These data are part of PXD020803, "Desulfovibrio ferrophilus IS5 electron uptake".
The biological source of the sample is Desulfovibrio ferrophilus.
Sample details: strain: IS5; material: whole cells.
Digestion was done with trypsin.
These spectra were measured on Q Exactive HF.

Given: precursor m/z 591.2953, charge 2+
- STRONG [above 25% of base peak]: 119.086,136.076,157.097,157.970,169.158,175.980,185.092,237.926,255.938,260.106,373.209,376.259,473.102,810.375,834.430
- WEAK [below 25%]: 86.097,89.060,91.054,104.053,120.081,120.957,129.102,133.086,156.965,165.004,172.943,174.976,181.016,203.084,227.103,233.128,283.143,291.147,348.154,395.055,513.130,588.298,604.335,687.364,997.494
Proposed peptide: SPYFVTNPEK
Confidence: 0.99
PTMs: none
Formula: C55H80N12O17
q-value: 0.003
From protein: Chaperonin GroEL (groEL, A0A2Z6B343)
Protein's organism: Desulfovibrio ferrophilus
Order not shown by the fragments: S1-P2, T6-N7, P8-K10
Fragment assignments:
373.209,y3
588.298,y5
687.364,y6
834.430,y7
997.494,y8
185.092,b2
348.154,b3
129.102,y1-H2O
157.097,a2
120.081,Imm-F
136.076,Imm-Y